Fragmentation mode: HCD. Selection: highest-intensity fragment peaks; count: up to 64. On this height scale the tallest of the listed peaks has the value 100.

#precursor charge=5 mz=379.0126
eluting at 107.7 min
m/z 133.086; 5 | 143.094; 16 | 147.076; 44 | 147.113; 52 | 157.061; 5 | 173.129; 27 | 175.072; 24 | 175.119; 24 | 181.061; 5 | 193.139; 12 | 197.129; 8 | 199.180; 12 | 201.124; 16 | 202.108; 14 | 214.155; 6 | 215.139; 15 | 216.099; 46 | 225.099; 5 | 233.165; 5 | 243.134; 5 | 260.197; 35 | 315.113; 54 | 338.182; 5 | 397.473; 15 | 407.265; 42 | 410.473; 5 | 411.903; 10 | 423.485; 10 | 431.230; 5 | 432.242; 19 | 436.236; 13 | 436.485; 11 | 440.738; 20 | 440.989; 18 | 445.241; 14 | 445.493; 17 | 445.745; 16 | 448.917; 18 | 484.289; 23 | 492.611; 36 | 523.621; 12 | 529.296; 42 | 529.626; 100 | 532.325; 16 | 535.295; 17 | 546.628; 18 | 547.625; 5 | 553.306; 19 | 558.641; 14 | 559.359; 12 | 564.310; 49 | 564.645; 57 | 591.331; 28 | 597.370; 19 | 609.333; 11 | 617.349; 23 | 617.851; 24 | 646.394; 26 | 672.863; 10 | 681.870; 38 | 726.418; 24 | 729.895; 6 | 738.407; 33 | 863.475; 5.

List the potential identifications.
LSSQIEKLEHEISHLK (prob. 99%)

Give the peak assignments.
147.11 -> y1; 260.20 -> y2; 484.29 -> y4; 597.37 -> y5; 726.42 -> y6; 863.48 -> y7; 432.24 -> y7^2; 553.31 -> y9^2; 617.35 -> y10^2; 411.90 -> y10^3; 681.87 -> y11^2; 738.41 -> y12^2; 492.61 -> y12^3; 535.30 -> y13^3; 564.31 -> y14^3; 201.12 -> b2; 529.30 -> b5; 672.86 -> y11-H2O^2; 729.90 -> y12-NH3^2; 173.13 -> a2; 338.18 -> int(ISH); 564.65 -> y14^3 M+1; 617.85 -> y10^2 M+1